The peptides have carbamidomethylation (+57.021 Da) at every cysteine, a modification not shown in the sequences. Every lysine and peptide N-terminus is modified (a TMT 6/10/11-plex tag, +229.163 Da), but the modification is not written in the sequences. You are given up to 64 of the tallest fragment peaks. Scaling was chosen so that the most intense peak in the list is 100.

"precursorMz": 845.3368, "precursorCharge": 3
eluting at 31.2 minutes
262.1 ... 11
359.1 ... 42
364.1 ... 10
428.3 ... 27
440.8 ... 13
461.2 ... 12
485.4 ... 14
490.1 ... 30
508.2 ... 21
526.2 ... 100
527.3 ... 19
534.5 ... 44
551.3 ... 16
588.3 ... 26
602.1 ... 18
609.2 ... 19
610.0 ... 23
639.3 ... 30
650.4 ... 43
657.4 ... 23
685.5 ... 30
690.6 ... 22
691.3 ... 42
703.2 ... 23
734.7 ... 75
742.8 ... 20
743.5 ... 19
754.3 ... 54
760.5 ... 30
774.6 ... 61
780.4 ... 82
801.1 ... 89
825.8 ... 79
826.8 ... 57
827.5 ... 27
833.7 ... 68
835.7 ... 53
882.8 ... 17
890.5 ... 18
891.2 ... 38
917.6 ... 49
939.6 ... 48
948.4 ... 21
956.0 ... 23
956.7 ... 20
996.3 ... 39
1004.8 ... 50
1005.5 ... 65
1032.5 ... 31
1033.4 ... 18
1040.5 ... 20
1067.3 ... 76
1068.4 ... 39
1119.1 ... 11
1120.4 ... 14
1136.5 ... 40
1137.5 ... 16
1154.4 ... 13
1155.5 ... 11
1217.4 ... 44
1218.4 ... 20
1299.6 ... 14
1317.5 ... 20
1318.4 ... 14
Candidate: QDDS[Phospho]PSGASYGQDYDLS[Phospho]PSR (confidence 0.80); QDDS[Phospho]PSGASYGQDYDLSPS[Phospho]R (confidence 0.15)
Source protein: Cyclin-dependent kinase 12 (CDK12, Q9NYV4)
Protein's organism: Homo sapiens
Observed mass: 2532.989 Da
Peak assignments, taking the likeliest candidate: 262.1 (y2+); 359.1 (y3+); 428.3 (y4-H3PO4+); 508.2 (y4-H2O+); 526.2 (y4+); 527.3 (y4+ iso1); 588.3 (b3+); 609.2 (y10++); 639.3 (y5+); 650.4 (b10-H2O++); 657.4 (b4-H3PO4+); 685.5 (y12-H3PO4++); 690.6 (y11++); 703.2 (b12-H3PO4++); 734.7 (y12++); 742.8 (b12-H2O++); 754.3 (y6+); 760.5 (b13-H3PO4++); 890.5 (y16++); 891.2 (b14++); 917.6 (y7+); 939.6 (b15-H2O++ or b6+); 948.4 (b15++); 956.0 (b16-H3PO4++); 996.3 (b7+); 1004.8 (b16++); 1032.5 (y8+); 1033.4 (y8+ iso1); 1067.3 (b8+); 1068.4 (b8+ iso1); 1154.4 (b9+); 1155.5 (b9+ iso1); 1217.4 (y10+); 1218.4 (y10+ iso1); 1317.5 (b10+); 1318.4 (b10+ iso1)

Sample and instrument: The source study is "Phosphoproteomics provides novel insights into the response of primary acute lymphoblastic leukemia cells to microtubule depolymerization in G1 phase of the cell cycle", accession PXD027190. The sample originates from Homo sapiens. Sample details: strain: ALL-5 primary acute lymphoblastic leukemia cells; material: cells (G1 phase, elutriated); health: acute lymphoblastic leukemia; medium: Iscove's Modified Dulbecco's Medium with supplements; extract: phosphopeptide enriched (TiO2 and Fe-NTA). Protease: trypsin. The mass spectrometer was Orbitrap Fusion Lumos. Low-resolution MS/MS; allow 0.5 m/z on fragment masses.